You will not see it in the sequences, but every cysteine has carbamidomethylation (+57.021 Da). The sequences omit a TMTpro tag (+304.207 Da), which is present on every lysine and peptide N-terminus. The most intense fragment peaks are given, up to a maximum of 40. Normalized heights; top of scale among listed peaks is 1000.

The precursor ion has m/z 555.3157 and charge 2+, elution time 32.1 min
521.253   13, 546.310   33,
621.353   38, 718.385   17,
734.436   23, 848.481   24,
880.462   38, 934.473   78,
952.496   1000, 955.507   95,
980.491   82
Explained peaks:
718.385 → y7+
621.353 → b4+
734.436 → b5+ +L
848.481 → b6+ +N
546.310 → p-H2O++
Call: SAASLNSR (confidence 90%)
Modifications: only the fixed ones
Chemical formula: C39[13C]7H81N13[15N]2O16
Share of listed intensity explained: 9%
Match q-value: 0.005
Protein match: Serine protease 1 (PRSS1, P00760)
Species: Bos taurus
Measured neutral mass: 1108.617 Da

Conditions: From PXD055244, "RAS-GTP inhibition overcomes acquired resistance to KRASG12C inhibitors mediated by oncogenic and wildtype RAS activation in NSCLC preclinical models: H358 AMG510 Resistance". Biological source: Homo sapiens. Experimental condition: strain: NCI-H358; material: cells; mixed: parental and AMG510-resistant cells, untreated or AMG510-treated, 3 replicates each. The protein sample was treated with trypsin for digestion. Run on Q Exactive.